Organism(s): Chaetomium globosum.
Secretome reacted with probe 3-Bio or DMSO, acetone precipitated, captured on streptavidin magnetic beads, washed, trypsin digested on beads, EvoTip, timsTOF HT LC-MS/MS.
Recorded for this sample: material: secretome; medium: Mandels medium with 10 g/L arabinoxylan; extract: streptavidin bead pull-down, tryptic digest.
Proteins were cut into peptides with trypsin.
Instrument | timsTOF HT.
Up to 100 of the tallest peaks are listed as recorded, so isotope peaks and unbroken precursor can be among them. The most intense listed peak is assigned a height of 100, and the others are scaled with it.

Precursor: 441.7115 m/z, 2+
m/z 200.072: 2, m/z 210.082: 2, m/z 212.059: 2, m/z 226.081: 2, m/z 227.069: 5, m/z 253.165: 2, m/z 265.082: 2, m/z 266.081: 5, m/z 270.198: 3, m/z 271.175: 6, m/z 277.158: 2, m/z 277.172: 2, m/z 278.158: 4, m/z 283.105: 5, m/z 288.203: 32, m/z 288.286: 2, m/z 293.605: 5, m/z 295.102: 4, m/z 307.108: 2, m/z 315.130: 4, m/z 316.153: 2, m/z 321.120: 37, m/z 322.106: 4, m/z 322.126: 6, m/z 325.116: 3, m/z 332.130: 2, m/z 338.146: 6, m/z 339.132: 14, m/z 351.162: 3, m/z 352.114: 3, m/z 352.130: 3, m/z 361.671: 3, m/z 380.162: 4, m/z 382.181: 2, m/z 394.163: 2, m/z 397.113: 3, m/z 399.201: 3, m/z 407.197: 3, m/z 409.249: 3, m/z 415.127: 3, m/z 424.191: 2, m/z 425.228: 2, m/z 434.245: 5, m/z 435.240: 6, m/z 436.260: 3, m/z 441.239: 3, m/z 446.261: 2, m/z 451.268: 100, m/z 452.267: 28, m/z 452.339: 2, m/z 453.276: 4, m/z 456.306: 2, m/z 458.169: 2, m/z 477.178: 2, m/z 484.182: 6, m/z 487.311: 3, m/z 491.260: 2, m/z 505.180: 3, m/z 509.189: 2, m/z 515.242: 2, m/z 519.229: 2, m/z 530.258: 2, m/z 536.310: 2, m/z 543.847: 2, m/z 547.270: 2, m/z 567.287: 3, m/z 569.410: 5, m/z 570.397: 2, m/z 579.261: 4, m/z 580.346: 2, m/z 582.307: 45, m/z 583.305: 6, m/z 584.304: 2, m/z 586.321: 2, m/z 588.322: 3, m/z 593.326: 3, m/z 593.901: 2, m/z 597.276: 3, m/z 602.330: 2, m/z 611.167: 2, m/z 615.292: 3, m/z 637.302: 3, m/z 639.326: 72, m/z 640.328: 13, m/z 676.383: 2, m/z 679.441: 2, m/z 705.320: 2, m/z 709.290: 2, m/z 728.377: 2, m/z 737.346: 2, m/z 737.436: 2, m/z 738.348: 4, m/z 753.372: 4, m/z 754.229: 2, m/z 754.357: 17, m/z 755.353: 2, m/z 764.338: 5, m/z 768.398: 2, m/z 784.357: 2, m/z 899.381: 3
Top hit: ENGMYLR
Confidence in the match: 0.99
Close rivals: none found
Modified residues: none; Calculated monoisotopic mass: 881.4065 Da; Error: +2.2 ppm; Explained intensity: 51%; Bond coverage: 5 of 6; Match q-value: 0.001; Measured neutral mass: 881.408 Da; Stretches of unproven order: L6-R7
Fragment ions: 226.081 b2-H2O, 227.069 b2-NH3, 271.175 y2-NH3, 283.105 b3-H2O, 288.203 y2, 352.130 int. GMY, 415.127 b4-NH3, 451.268 y3, 452.267 y3 isotope, 582.307 y4, 639.326 y5, 640.328 y5 isotope, 753.372 y6